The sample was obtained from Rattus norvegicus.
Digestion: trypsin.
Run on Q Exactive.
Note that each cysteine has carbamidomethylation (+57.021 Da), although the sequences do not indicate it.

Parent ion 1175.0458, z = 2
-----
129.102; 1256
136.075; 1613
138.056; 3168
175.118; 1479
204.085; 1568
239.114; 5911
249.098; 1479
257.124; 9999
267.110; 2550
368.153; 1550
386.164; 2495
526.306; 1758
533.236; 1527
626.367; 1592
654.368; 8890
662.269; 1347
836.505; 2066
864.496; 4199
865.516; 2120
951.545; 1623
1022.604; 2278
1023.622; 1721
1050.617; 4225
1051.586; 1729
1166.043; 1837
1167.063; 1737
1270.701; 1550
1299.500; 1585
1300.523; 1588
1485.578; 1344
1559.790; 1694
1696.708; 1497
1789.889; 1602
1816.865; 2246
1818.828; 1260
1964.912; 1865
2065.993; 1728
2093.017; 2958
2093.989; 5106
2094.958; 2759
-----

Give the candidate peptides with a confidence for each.
RGIQAQPISVGYCEQEFEHT [near certain]

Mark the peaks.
{"257.124": "y2+", "654.368": "b6+", "239.114": "y2-H2O+", "1050.617": "b10+", "864.496": "b8+", "2093.017": "b18+", "267.110": "internal EH", "386.164": "y3+", "1816.865": "b16+", "836.505": "a8+", "1166.043": "prec-H2O++", "526.306": "b5+", "1559.790": "b14+", "951.545": "b9+", "136.075": "immonium Y", "1299.500": "y10+", "368.153": "y3-H2O+", "1270.701": "b12+", "533.236": "y4+", "249.098": "internal EH-H2O", "662.269": "y5+", "1485.578": "y12+"}

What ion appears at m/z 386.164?
Peak at m/z 386.164, assigned y3+: the last 3 residues (EHT), charge 1+.